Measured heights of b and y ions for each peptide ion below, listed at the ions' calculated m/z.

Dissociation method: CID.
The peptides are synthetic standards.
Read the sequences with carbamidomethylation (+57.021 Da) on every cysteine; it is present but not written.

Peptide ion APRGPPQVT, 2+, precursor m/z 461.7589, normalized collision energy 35
169.097(1%)(b2+) 191.614(1%)(b4++) 219.134(6%)(y2+) 240.140(1%)(b5++) 288.666(1%)(b6++) 325.198(1%)(b3+) 347.193(2%)(y3+) 352.696(35%)(b7++) 382.220(1%)(b4+) 402.230(100%)(b8++)
426.240(1%)(y8++) 444.245(2%)(y4+) 479.272(1%)(b5+) 541.298(1%)(y5+) 576.325(1%)(b6+) 598.320(1%)(y6+) 704.384(20%)(b7+) 754.421(1%)(y7+) 803.452(2%)(b8+) 851.473(1%)(y8+)

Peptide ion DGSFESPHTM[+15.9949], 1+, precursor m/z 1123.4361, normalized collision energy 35
404.160(12%)(y3+) 407.156(1%)(b4+) 501.213(61%)(y4+) 536.199(1%)(b5+) 588.245(22%)(y5+) 623.231(2%)(b6+) 717.287(8%)(y6+) 720.284(3%)(b7+) 857.342(48%)(b8+) 864.356(9%)(y7+)
951.388(10%)(y8+) 958.390(100%)(b9+) 1008.409(96%)(y9+)

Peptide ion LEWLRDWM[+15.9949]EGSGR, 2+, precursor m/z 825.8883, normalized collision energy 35
232.140(1%)(y2+) 243.134(1%)(b2+) 319.172(1%)(y3+) 326.640(1%)(y6++) 376.194(31%)(y4+) 407.216(1%)(b6++) 429.213(6%)(b3+) 477.193(1%)(y8++) 500.256(1%)(b7++) 505.237(6%)(y5+)
542.297(3%)(b4+) 555.243(3%)(y9++) 573.774(2%)(b8++) 611.785(2%)(y10++) 638.295(2%)(b9++) 652.272(5%)(y6+) 666.806(2%)(b10++) 698.398(18%)(b5+) 704.825(79%)(y11++) 710.322(2%)(b11++)
769.346(7%)(y12++) 813.425(100%)(b6+) 838.351(32%)(y7+) 953.378(13%)(y8+) 999.505(6%)(b7+) 1109.479(1%)(y9+) 1146.540(6%)(b8+) 1222.563(1%)(y10+) 1275.583(20%)(b9+) 1332.604(2%)(b10+)
1408.643(1%)(y11+) 1419.636(2%)(b11+) 1476.658(4%)(b12+)

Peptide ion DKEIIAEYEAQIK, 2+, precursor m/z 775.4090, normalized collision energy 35
244.129(4%)(b2+) 260.197(3%)(y2+) 373.172(12%)(b3+) 376.203(1%)(y6++) 388.255(3%)(y3+) 400.213(1%)(b7++) 459.293(13%)(y4+) 476.243(1%)(y8++) 486.256(21%)(b4+) 546.266(1%)(b9++)
588.335(10%)(y5+) 589.327(3%)(y10++) 599.340(25%)(b5+) 645.814(2%)(b11++) 653.848(1%)(y11++) 670.377(14%)(b6+) 702.356(1%)(b12++) 717.896(26%)(y12++) 751.398(29%)(y6+) 799.420(10%)(b7+)
880.441(36%)(y7+) 951.478(100%)(y8+) 962.483(6%)(b8+) 1064.562(78%)(y9+) 1091.526(10%)(b9+) 1162.563(5%)(b10+) 1177.646(33%)(y10+) 1290.621(8%)(b11+) 1306.689(25%)(y11+) 1403.705(8%)(b12+)

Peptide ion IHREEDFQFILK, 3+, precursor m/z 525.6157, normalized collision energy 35
147.113(1%)(y1+) 187.144(1%)(y3++) 204.129(1%)(b3++) 251.150(11%)(b2+) 260.197(9%)(y2+) 268.651(3%)(b4++) 324.708(2%)(y5++) 333.172(9%)(b5++) 373.281(4%)(y3+) 390.685(38%)(b6++)
398.242(3%)(y6++) 407.251(3%)(b3+) 455.755(2%)(y7++) 464.220(15%)(b7++) 520.277(20%)(y8++) 520.349(20%)(y4+) 528.249(1%)(b8++) 536.294(1%)(b4+) 584.798(1%)(y9++) 601.783(59%)(b9++)
648.408(11%)(y5+) 658.325(45%)(b10++) 662.848(78%)(y10++) 665.337(4%)(b5+) 714.867(15%)(b11++) 731.378(100%)(y11++) 780.363(7%)(b6+) 795.476(21%)(y6+) 910.503(5%)(y7+) 927.432(3%)(b7+)
1039.546(1%)(y8+) 1055.490(2%)(b8+) 1168.589(1%)(y9+) 1202.559(3%)(b9+) 1315.643(1%)(b10+)

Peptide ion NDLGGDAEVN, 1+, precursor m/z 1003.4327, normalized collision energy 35
343.161(2%)(b3+) 400.183(1%)(b4+) 432.209(2%)(y4+) 457.204(1%)(b5+) 547.236(1%)(y5+) 572.231(8%)(b6+) 604.257(3%)(y6+) 643.268(10%)(b7+) 661.279(10%)(y7+) 772.311(42%)(b8+)
774.363(10%)(y8+) 871.379(100%)(b9+) 889.390(5%)(y9+)

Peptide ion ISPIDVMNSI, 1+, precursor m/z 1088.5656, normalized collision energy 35
333.177(1%)(y3+) 411.260(2%)(b4+) 464.217(2%)(y4+) 526.287(5%)(b5+) 563.286(5%)(y5+) 625.356(34%)(b6+) 678.313(7%)(y6+) 756.396(28%)(b7+) 791.397(3%)(y7+) 870.439(35%)(b8+)
888.450(100%)(y8+) 957.471(38%)(b9+) 975.482(4%)(y9+)

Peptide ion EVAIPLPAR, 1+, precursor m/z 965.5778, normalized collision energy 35
300.155(3%)(b3+) 343.209(8%)(y3+) 413.239(1%)(b4+) 456.293(1%)(y4+) 510.292(6%)(b5+) 553.346(28%)(y5+) 623.376(3%)(b6+) 666.430(12%)(y6+) 720.429(2%)(b7+) 737.467(7%)(y7+)
791.466(4%)(b8+) 836.535(100%)(y8+)

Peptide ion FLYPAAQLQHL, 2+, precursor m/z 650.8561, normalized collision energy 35
261.160(21%)(b2+) 269.161(3%)(y2+) 319.685(1%)(y5++) 355.203(1%)(y6++) 390.722(1%)(y7++) 397.219(1%)(y3+) 424.223(21%)(b3+) 439.248(12%)(y8++) 510.303(4%)(y4+) 520.780(60%)(y9++)
521.276(16%)(b4+) 577.322(2%)(y10++) 585.309(6%)(b10++) 592.313(3%)(b5+) 638.362(3%)(y5+) 663.350(2%)(b6+) 709.399(5%)(y6+) 780.436(3%)(y7+) 791.409(3%)(b7+) 877.489(100%)(y8+)
904.493(2%)(b8+) 1032.551(2%)(b9+) 1040.552(18%)(y9+) 1153.636(1%)(y10+) 1169.610(1%)(b10+)

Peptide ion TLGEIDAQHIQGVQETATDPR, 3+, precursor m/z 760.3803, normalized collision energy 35
215.139(1%)(b2+) 272.160(29%)(b3+) 272.172(29%)(y2+) 330.669(1%)(y6++) 387.199(3%)(y3+) 395.190(1%)(y7++) 401.203(4%)(b4+) 459.220(3%)(y8++) 483.238(2%)(b9++) 488.246(9%)(y4+)
508.754(1%)(y9++) 514.287(5%)(b5+) 537.265(2%)(y10++) 559.283(10%)(y5+) 601.294(4%)(y11++) 603.809(4%)(b11++) 629.314(4%)(b6+) 632.320(4%)(b12++) 657.836(5%)(y12++) 660.331(19%)(y6+)
681.854(7%)(b13++) 700.351(4%)(b7+) 726.365(6%)(y13++) 745.884(10%)(b14++) 789.374(9%)(y7+) 790.395(6%)(y14++) 810.405(12%)(b15++) 825.913(8%)(y15++) 828.410(4%)(b8+) 860.929(4%)(b16++)
883.427(30%)(y16++) 896.447(8%)(b17++) 917.432(13%)(y8+) 939.969(30%)(y17++) 946.971(5%)(b18++) 965.469(3%)(b9+) 1004.490(51%)(y18++) 1016.501(1%)(y9+) 1033.001(100%)(y19++) 1073.522(6%)(y10+)
1078.553(6%)(b10+) 1201.581(1%)(y11+) 1206.611(4%)(b11+) 1263.633(1%)(b12+) 1314.665(1%)(y12+) 1362.701(5%)(b13+) 1490.760(1%)(b14+) 1619.802(1%)(b15+)

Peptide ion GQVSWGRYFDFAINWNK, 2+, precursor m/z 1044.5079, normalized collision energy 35
372.188(1%)(b4+) 447.235(6%)(y3+) 504.251(1%)(y8++) 541.264(1%)(b9++) 558.267(1%)(b5+) 561.278(17%)(y4+) 577.785(1%)(y9++) 615.289(2%)(b6+) 659.317(1%)(y10++) 672.312(1%)(b11++)
674.362(8%)(y5+) 707.831(3%)(b12++) 737.367(1%)(y11++) 745.399(10%)(y6+) 764.373(3%)(b13++) 765.878(1%)(y12++) 771.390(5%)(b7+) 821.394(3%)(b14++) 858.918(3%)(y13++) 892.468(65%)(y7+)
902.434(8%)(y14++) 914.434(6%)(b15++) 934.453(6%)(b8+) 951.968(8%)(y15++) 971.455(3%)(b16++) 1007.495(8%)(y8+) 1015.997(2%)(y16++) 1081.521(12%)(b9+) 1154.563(4%)(y9+) 1196.548(100%)(b10+)
1317.626(5%)(y10+) 1343.617(18%)(b11+) 1414.654(27%)(b12+) 1473.727(1%)(y11+) 1527.738(56%)(b13+) 1530.749(6%)(y12+) 1641.781(27%)(b14+) 1716.828(1%)(y13+) 1803.860(2%)(y14+) 1827.860(14%)(b15+)
1902.929(1%)(y15+) 1941.903(2%)(b16+)

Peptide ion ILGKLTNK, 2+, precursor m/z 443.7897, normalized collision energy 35
147.113(1%)(y1+) 227.175(19%)(b2+) 238.147(1%)(y4++) 261.156(2%)(y2+) 263.192(1%)(b5++) 284.197(1%)(b3+) 302.195(1%)(y5++) 330.706(15%)(y6++) 362.203(4%)(y3+) 387.248(39%)(y7++)
412.292(4%)(b4+) 475.287(9%)(y4+) 525.376(2%)(b5+) 603.382(3%)(y5+) 626.424(3%)(b6+) 660.404(100%)(y6+) 740.466(6%)(b7+) 773.488(11%)(y7+)